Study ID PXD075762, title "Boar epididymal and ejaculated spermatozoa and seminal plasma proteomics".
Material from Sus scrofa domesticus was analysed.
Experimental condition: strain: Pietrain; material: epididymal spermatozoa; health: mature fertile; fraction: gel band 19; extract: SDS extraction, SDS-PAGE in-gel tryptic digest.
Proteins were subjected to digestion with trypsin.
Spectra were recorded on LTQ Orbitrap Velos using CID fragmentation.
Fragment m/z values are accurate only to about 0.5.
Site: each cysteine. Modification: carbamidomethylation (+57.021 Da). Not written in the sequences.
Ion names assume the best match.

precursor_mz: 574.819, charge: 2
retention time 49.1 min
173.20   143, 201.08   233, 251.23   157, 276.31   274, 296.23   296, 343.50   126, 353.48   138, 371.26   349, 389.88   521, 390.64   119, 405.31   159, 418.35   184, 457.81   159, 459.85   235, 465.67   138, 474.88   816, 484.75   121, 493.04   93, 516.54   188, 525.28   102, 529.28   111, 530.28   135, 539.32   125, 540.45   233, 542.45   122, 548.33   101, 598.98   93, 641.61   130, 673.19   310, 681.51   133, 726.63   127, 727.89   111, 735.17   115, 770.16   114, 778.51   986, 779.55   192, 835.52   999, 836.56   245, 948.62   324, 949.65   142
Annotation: 276.31 = y2 +TR | 405.31 = y3 +E | 681.51 = y5 +LY | 778.51 = y6 +P | 389.88 = y6++ | 835.52 = y7 +G | 418.35 = y7++ | 948.62 = y8 +L | 474.88 = y8++ | 525.28 = y9++ +T | 201.08 = b2 +VT | 371.26 = b4 +LG | 296.23 = b3-H2O | 173.20 = a2 | 779.55 = y6 iso1 | 836.56 = y7 iso1 | 949.65 = y8 iso1
Leading candidate: VTLGPLYETR
ID confidence: 99%
Next best: none found
Calculated monoisotopic mass: 1147.6237 Da | Precursor neutral mass: 1147.623 Da | Order not fixed by the main ion series: L6-Y7, T9-R10